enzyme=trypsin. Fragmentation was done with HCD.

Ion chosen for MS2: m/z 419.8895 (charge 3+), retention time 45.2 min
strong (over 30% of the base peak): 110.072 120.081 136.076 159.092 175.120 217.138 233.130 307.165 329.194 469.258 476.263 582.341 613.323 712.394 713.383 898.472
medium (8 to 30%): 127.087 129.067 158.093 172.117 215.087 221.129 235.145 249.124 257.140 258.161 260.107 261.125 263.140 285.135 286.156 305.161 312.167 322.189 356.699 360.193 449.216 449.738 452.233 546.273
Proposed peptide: PYVWVHFPGR [99%]
PTMs: none
Precursor error: +1.0 ppm
Explained intensity: 65%
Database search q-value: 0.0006
Neutral mass: 1256.647 Da
Peak annotations: 110.072 H immonium, 329.194 y3, 175.120 y1, 613.323 y5, 476.263 y4, 159.092 W immonium, 120.081 F immonium, 233.130 a2, 136.076 Y immonium, 712.394 y6, 307.165 y5++, 898.472 y7, 235.145 YV-CO internal, 261.125 b2, 360.193 b3, 258.161 VW-CO internal, 286.156 VW internal, 312.167 y3-NH3, 546.273 b4, 285.135 HF internal, 263.140 YV internal, 449.738 y7++, 158.093 y1-NH3, 257.140 HF-CO internal, 356.699 y6++